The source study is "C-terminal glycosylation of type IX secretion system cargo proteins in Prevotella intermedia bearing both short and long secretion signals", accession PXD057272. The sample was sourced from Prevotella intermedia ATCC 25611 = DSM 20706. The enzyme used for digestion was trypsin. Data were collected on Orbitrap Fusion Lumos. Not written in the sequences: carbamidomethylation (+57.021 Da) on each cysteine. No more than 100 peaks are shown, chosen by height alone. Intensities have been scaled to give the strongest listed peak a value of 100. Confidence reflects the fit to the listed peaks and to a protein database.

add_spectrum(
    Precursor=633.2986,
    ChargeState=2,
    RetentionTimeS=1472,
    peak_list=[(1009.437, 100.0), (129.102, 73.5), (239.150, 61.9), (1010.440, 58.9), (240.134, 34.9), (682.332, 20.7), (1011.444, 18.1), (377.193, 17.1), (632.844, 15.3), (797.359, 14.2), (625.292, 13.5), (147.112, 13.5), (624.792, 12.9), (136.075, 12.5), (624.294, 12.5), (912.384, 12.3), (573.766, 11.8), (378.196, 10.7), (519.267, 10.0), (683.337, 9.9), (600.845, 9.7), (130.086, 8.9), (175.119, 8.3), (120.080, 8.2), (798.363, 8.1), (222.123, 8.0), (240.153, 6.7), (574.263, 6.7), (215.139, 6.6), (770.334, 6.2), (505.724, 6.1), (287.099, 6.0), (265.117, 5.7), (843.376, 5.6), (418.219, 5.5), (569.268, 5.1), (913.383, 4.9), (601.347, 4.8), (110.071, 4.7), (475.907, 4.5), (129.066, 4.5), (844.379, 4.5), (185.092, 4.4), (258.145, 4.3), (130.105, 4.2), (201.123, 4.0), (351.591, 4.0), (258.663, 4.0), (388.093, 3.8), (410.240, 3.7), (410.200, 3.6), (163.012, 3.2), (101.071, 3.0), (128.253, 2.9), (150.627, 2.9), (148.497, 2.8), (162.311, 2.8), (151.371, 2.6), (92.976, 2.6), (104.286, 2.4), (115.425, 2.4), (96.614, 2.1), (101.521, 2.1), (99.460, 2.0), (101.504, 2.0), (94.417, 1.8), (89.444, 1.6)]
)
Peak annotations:
- 175.119: y1 +R
- 418.219: y3 +WG
- 519.267: y4 +T
- 682.332: y5 +Y
- 797.359: y6 +D
- 912.384: y7 +D
- 1009.437: y8 +P
- 569.268: y9++ +K
- 239.150: b2-H2O
- 240.134: b2-NH3
- 101.071: a1
- 624.294: precursor-H2O++
- 624.792: precursor-NH3++
- 265.117: YT internal
- 136.075: immonium Y
- 240.153: b2-H2O iso1
- 625.292: precursor-NH3++ iso1
- 683.337: y5 iso1
- 798.363: y6 iso1
- 913.383: y7 iso1
- 1010.440: y8 iso1
- 1011.444: y8 iso2
Peptide call: QKPDDYTWGR 99%
Modifications: none; Formula: C56H80N16O18; Calculated monoisotopic mass: 1264.5836 Da; Bond coverage: 8 of 9; Order not shown by the fragments: W8-G9